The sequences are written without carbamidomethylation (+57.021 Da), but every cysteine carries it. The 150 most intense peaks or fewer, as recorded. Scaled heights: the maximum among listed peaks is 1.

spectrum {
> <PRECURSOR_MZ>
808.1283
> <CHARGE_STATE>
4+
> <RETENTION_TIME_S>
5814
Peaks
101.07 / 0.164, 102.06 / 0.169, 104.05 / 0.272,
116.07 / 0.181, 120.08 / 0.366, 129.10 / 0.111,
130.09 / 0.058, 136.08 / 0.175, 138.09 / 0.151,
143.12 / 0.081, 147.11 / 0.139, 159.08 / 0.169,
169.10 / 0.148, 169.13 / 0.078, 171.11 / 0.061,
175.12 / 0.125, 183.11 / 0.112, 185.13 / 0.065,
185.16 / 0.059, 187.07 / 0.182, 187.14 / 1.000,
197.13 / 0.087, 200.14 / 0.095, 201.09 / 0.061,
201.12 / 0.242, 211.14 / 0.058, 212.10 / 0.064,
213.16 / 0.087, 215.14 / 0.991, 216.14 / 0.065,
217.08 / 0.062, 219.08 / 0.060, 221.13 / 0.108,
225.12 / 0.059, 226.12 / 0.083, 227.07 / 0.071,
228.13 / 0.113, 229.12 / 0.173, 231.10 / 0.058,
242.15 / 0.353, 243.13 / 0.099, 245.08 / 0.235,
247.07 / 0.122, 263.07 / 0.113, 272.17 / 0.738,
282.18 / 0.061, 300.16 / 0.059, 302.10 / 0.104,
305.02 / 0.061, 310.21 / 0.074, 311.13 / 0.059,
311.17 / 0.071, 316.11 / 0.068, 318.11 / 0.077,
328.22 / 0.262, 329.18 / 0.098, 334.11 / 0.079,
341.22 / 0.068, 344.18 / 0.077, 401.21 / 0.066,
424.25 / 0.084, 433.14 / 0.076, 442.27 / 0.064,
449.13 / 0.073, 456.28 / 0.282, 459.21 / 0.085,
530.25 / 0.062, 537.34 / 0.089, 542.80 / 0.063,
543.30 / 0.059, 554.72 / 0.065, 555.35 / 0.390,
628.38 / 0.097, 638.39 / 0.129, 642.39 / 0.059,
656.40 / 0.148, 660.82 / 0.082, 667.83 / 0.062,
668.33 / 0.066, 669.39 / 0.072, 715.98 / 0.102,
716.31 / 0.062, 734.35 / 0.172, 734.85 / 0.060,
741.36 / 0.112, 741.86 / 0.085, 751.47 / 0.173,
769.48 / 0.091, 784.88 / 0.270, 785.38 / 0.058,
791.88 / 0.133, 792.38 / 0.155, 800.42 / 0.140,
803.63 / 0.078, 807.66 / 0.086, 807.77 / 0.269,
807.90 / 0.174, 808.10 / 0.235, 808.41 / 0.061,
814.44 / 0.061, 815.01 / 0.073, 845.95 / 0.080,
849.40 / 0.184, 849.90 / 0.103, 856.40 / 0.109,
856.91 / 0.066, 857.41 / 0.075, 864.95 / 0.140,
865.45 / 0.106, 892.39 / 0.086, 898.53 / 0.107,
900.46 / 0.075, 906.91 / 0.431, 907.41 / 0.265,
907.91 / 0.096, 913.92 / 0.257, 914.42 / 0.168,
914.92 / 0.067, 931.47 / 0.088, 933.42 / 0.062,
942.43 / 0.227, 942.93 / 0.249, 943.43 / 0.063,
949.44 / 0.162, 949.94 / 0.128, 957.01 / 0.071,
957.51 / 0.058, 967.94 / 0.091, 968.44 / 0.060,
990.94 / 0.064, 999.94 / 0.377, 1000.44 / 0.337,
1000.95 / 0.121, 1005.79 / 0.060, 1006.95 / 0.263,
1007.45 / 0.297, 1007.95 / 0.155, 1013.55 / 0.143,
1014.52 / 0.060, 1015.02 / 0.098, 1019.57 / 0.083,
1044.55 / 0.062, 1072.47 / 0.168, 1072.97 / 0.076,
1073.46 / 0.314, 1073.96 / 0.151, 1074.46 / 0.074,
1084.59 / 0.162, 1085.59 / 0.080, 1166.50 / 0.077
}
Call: TLLQVTLEDAM(ox)DADETFEM(ox)LMGDKVEPR
How sure: 95%
Other contenders: TLLQVTLEDAM(ox)DADETFEMLM(ox)GDKVEPR (prob. 5%)
These differ only in where the modification sits.
Calculated monoisotopic mass: 3228.4876 Da; Precursor error: -1.1 ppm; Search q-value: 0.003; Protein's organism: Bacillus subtilis; Precursor neutral mass: 3228.484 Da
Assignments, taking the likeliest candidate: 187.14: a2 | 215.14: b2 | 272.17: y2 | 906.91: y15(2+) | 555.35: b5 | 999.94: y17(2+) | 120.08: imm(F) | 242.15: int. LQ | 1000.44: y17(2+) isotope | 1073.46: y18(2+) | 456.28: b4 | 104.05: imm(M) | 784.88: y13(2+) | 907.41: y15(2+) isotope | 328.22: b3 | 942.93: y16(2+) isotope | 201.12: int. VT | 245.08: int. ED | 942.43: y16(2+) | 849.40: y14(2+) | 187.07: int. DA | 751.47: b7-H2O | 229.12: int. VE | 734.35: y12(2+) | 102.06: imm(E) | 159.08: int. DA-CO | 101.07: imm(Q) | 1084.59: b10 | 1073.96: y18(2+) isotope | 656.40: b6 | 1013.55: b9 | 800.42: y7 | 638.39: b6-H2O | 175.12: y1 | 1000.95: y17(2+) 2nd isotope | 263.07: int. M(ox)D | 228.13: int. QV | 183.11: int. VT-H2O | 898.53: b8 | 302.10: int. DAD | 849.90: y14(2+) isotope | 715.98: y18(3+) | 243.13: int. LE | 329.18: int. QVT | 628.38: y5 | 907.91: y15(2+) 2nd isotope | 200.14: int. QV-CO | 967.94: y17-CH4SO(2+) | 769.48: b7 | 537.34: b5-H2O | 931.47: y8 | 197.13: b2-H2O | 892.39: y23(3+) | 459.21: int. TLED | 660.82: y11(2+) | 1085.59: b10 isotope | 334.11: int. DAM(ox) | 803.63: precursor-H2O(4+) | 1166.50: y20(2+) | 344.18: int. TLE | 310.21: b3-H2O | 1074.46: y18(2+) 2nd isotope | 449.13: int. DAM(ox)D | 311.17: int. QVT-H2O | 227.07: int. ED-H2O | 341.22: int. LQV | 316.11: int. EDA | 401.21: y3 | 216.14: b2 isotope | 990.94: y17-H2O(2+) | 442.27: int. LQVT | 943.43: y16(2+) 2nd isotope | 217.08: int. ED-CO | 1044.55: y9 | 716.31: y18(3+) isotope | 933.42: y16-H2O(2+) | 219.08: int. AM(ox) | 1005.79: y26(3+) | 968.44: y17-CH4SO(2+) isotope | 734.85: y12(2+) isotope | 225.12: int. LE-H2O | 785.38: y13(2+) isotope | 231.10: int. ET

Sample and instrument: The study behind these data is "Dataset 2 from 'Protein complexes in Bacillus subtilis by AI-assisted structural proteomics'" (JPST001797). Species sampled: Bacillus subtilis subsp. subtilis str. 168. Sample conditions: strain: 168; material: cell debris (insoluble fraction); treatment: in-cell crosslinking with DSSO; fraction: SCX 1, SEC 6. Cleavage enzyme: trypsin. The data come from Q Exactive HF.